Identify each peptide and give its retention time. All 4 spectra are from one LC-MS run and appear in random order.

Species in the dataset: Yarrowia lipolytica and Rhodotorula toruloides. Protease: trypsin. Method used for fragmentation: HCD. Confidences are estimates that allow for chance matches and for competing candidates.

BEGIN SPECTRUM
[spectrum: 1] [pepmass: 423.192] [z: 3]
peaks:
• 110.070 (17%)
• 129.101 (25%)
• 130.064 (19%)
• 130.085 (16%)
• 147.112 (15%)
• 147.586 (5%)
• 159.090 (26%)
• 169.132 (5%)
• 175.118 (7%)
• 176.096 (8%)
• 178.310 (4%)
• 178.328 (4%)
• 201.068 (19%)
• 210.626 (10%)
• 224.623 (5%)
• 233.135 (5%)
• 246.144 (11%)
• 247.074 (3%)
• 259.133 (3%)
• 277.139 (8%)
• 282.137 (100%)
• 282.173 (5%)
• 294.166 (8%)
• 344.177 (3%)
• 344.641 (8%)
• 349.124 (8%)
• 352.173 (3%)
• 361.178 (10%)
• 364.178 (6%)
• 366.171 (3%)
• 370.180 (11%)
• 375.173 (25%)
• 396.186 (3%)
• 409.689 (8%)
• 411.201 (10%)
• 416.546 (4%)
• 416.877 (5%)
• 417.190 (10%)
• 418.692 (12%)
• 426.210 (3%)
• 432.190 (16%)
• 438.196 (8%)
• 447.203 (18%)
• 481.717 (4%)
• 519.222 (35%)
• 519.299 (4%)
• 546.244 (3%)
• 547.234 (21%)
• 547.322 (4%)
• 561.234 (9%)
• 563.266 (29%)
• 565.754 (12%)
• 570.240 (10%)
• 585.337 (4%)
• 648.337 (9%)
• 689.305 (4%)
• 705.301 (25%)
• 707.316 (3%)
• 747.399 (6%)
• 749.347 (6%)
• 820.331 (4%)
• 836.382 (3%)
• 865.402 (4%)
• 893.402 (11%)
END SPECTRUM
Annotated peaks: 147.112 y1 | 375.173 y2 | 432.190 y3 | 519.222 y4 | 705.301 y5 | 820.331 y6 | 565.754 y9 2+ | 294.166 b2 | 147.586 b2 2+ | 176.096 b3 2+ | 224.623 b4 2+ | 563.266 b5 | 282.137 b5 2+ | 749.347 b6 | 836.382 b7 | 418.692 b7 2+ | 893.402 b8 | 447.203 b8 2+ | 561.234 b9 2+ | 129.101 y1-H2O | 130.085 y1-NH3 | 344.641 y5-NH3 2+ | 277.139 b2-NH3 | 546.244 b5-NH3 | 366.171 b6-H2O 2+ | 409.689 b7-H2O 2+ | 438.196 b8-H2O 2+ | 865.402 a8 | 417.190 precursor-H2O 3+ | 426.210 int RGPD | 110.070 imm H | 159.090 imm W
Best match: HRGPDWSGC(nem)K
Reliability: very strong
Runners-up: none close
Elution time: 26.8 minutes

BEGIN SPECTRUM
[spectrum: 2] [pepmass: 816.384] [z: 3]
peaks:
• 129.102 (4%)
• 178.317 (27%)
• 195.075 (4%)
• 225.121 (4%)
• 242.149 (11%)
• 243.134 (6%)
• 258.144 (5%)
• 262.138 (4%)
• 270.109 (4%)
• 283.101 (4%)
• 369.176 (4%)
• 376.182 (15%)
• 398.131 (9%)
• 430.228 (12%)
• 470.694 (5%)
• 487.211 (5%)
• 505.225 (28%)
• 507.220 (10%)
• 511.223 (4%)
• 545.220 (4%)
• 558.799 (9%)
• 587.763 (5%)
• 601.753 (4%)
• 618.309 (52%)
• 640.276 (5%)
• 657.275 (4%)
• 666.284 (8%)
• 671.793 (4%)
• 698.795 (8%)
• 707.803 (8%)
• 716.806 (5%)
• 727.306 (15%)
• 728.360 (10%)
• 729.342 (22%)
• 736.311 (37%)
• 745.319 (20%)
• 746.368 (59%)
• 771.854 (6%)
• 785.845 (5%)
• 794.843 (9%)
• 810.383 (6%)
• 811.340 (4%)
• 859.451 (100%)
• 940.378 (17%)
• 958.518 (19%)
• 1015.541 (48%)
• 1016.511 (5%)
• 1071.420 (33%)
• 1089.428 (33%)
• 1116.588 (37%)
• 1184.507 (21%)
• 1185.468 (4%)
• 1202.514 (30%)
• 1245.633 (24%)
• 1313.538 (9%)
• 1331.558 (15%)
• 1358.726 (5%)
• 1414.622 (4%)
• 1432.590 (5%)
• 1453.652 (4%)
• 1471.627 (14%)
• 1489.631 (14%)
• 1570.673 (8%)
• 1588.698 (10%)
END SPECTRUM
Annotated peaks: 262.138 y2 | 376.182 y3 | 505.225 y4 | 618.309 y5 | 746.368 y6 | 859.451 y7 | 430.228 y7 2+ | 958.518 y8 | 1015.541 y9 | 1116.588 y10 | 558.799 y10 2+ | 1245.633 y11 | 1358.726 y12 | 1016.511 y17 2+ | 1089.428 b9 | 545.220 b9 2+ | 1202.514 b10 | 601.753 b10 2+ | 1331.558 b11 | 666.284 b11 2+ | 1432.590 b12 | 716.806 b12 2+ | 1489.631 b13 | 745.319 b13 2+ | 1588.698 b14 | 794.843 b14 2+ | 129.102 y1-H2O | 487.211 y4-H2O | 728.360 y6-H2O | 729.342 y6-NH3 | 283.101 b3-H2O | 398.131 b4-H2O | 811.340 b7-H2O | 940.378 b8-H2O | 470.694 b8-H2O 2+ | 1071.420 b9-H2O | 1184.507 b10-H2O | 1313.538 b11-H2O | 657.275 b11-H2O 2+ | 707.803 b12-H2O 2+ | 1471.627 b13-H2O | 736.311 b13-H2O 2+ | 1570.673 b14-H2O | 785.845 b14-H2O 2+ | 810.383 precursor-H2O 3+ | 225.121 int IE-H2O | 242.149 int IQ | 243.134 int IE | 258.144 int TGV
Best match: EGNDLYHEMIETGVIQLENDK
Reliability: very strong
Runners-up: none close
Elution time: 82.5 minutes

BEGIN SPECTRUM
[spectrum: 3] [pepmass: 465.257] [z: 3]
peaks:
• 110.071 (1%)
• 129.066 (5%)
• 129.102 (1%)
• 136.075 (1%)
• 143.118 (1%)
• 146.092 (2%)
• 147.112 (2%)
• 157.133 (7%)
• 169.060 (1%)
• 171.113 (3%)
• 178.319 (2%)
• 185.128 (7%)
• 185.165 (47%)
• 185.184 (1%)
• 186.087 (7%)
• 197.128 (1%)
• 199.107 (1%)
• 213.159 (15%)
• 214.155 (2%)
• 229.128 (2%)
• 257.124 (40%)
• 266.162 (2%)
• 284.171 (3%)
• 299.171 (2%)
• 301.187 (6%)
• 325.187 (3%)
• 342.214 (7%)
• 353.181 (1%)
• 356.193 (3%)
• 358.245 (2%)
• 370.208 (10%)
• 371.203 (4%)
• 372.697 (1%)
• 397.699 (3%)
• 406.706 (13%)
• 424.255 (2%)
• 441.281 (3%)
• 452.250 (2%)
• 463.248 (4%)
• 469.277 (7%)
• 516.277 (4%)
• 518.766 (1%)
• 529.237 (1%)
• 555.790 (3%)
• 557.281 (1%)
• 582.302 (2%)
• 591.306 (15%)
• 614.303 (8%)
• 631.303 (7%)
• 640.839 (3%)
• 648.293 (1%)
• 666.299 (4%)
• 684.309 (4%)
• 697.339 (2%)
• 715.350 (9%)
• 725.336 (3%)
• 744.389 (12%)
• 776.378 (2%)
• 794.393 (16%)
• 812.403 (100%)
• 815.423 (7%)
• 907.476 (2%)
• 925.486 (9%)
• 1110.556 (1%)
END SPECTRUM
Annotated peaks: 147.112 y1 | 284.171 y2 | 371.203 y3 | 557.281 y4 | 614.303 y5 | 715.350 y6 | 812.403 y7 | 406.706 y7 2+ | 925.486 y8 | 463.248 y8 2+ | 555.790 y10 2+ | 591.306 y11 2+ | 640.839 y12 2+ | 213.159 b2 | 469.277 b5 | 129.102 y1-H2O | 266.162 y2-H2O | 697.339 y6-H2O | 794.393 y7-H2O | 397.699 y7-H2O 2+ | 907.476 y8-H2O | 518.766 y9-NH3 2+ | 582.302 y11-H2O 2+ | 452.250 b5-NH3 | 185.165 a2 | 441.281 a5 | 129.066 int AG | 143.118 int VA-CO | 171.113 int VA | 186.087 int GQ | 199.107 int PT | 257.124 int AGQ | 299.171 int GQI | 356.193 int VAGQ | 370.208 int AGQI | 529.237 int PTGWS | 666.299 int PTGWSH | 110.071 imm H
Best match: LVAGQIPTGWSHK
Reliability: very strong
Runners-up: none close
Elution time: 47.1 minutes

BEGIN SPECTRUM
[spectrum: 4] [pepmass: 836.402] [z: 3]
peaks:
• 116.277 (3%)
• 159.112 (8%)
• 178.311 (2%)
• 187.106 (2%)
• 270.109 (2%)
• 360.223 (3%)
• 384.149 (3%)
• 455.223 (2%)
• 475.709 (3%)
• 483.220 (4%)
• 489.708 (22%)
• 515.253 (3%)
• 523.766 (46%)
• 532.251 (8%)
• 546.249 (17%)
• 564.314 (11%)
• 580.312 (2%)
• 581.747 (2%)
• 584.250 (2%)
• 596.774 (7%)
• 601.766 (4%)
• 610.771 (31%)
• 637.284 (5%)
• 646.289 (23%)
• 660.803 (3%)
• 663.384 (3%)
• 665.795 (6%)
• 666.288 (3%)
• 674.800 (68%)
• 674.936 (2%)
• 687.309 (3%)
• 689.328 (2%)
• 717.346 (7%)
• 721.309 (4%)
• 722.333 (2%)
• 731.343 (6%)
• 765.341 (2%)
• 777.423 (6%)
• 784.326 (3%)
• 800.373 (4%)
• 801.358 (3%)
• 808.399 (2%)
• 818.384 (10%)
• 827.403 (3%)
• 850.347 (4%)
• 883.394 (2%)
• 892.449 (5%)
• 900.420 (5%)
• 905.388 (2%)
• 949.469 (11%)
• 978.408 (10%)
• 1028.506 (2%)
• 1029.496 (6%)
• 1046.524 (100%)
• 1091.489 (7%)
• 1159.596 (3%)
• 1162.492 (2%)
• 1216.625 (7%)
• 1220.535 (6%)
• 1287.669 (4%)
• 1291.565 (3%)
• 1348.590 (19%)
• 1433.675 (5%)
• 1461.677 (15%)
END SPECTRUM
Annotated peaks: 360.223 y3 | 564.314 y5 | 663.384 y6 | 777.423 y7 | 892.449 y8 | 949.469 y9 | 1046.524 y10 | 523.766 y10 2+ | 580.312 y11 2+ | 1216.625 y12 | 1287.669 y13 | 187.106 b2 | 584.250 b5 | 721.309 b6 | 850.347 b7 | 978.408 b8 | 489.708 b8 2+ | 1091.489 b9 | 546.249 b9 2+ | 1220.535 b10 | 610.771 b10 2+ | 1291.565 b11 | 646.289 b11 2+ | 1348.590 b12 | 674.800 b12 2+ | 1461.677 b13 | 731.343 b13 2+ | 1028.506 y10-H2O | 1029.496 y10-NH3 | 515.253 y10-NH3 2+ | 601.766 b10-H2O 2+ | 637.284 b11-H2O 2+ | 665.795 b12-H2O 2+ | 666.288 b12-NH3 2+ | 722.333 b13-H2O 2+ | 159.112 a2 | 1433.675 a13 | 270.109 int PGD | 384.149 int PGDN | 483.220 int PGDNV
Best match: SVEMHHEQLEAGLPGDNVGFNVK
Reliability: very strong
Runners-up: none close
Elution time: 56.2 minutes